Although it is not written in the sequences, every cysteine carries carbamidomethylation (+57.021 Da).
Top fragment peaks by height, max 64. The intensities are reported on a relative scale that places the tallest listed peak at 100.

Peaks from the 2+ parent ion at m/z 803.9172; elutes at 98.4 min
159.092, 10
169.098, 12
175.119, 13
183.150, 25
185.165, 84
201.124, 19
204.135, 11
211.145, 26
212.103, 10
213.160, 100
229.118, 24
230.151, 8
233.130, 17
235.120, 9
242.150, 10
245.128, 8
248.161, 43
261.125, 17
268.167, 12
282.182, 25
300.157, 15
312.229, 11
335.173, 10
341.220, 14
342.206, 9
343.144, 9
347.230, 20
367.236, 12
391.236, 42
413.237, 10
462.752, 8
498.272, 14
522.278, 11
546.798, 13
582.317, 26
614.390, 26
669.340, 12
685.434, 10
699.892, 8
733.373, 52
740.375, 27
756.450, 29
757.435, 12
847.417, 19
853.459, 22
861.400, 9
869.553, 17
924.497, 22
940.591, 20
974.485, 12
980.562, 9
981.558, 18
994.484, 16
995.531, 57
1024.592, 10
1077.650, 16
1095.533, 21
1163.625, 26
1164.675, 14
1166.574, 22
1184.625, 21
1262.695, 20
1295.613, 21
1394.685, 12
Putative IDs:
1. VLVEATFNPNMPFK (99%)
Mods: none | Chemical formula: C75H115N17O20S | Mass error: -1.7 ppm | Explained intensity: 34% | Backbone bonds with an ion: 9 of 13 | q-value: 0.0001 | Source protein: DBC1/CARP1 catalytically inactive NUDIX hydrolase domain-containing protein (101743389, A0A8R1WFE8) | Neutral mass: 1605.820 Da | Order not fixed by the main ion series: V1-L2, P9-N10, P12-K14
Peak annotations:
185.165,a2
213.160,b2
300.157,internal VEA
312.229,b3
342.206,internal LVE
343.144,internal PNM
391.236,y3
522.278,y4
733.373,y6
847.417,y7
994.484,y8
1095.533,y9
1166.574,y10
1295.613,y11
1394.685,y12

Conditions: Species: Bombyx mori. Enzyme: trypsin. Fragment spectra were generated by HCD and measured on Orbitrap Exploris 480.